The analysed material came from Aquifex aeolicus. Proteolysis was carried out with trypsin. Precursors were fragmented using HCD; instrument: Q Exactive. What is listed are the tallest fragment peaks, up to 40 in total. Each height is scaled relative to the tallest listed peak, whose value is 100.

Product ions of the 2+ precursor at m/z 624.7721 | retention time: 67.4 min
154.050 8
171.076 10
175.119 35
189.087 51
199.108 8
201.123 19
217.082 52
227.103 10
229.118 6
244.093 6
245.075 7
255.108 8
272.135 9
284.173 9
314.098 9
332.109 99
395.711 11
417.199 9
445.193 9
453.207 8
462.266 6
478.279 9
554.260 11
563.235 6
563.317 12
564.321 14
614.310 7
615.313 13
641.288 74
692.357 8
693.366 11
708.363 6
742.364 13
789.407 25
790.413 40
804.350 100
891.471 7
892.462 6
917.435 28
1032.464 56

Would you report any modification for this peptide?
No, none to report.

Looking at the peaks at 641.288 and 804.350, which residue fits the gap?
Subtraction gives 163.062, which matches the residue mass of tyrosine (Y) (163.063).

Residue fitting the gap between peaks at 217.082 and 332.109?
Peak-to-peak difference 115.027; matches aspartate (D), residue mass 115.027.

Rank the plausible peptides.
1) SEDLYSTYDR [99%]

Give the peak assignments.
y6+ (804.350), b3+ (332.109), y5+ (641.288), y8+ (1032.464), b2+ (217.082), a2+ (189.087), y1+ (175.119), y7+ (917.435), DL-CO internal (201.123), y4+ (554.260), a4+ (417.199), b4+ (445.193), y2-H2O+ (272.135), b3-H2O+ (314.098), y3+ (453.207), ED internal (245.075), DL internal (229.118)

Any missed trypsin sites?
Missed sites: 0.

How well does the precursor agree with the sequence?
With a calculated m/z of 624.7726, the error comes to -0.8 ppm.

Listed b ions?
b2, b3 and b4.

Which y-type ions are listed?
y1, y3, y4, y5, y6, y7 and y8.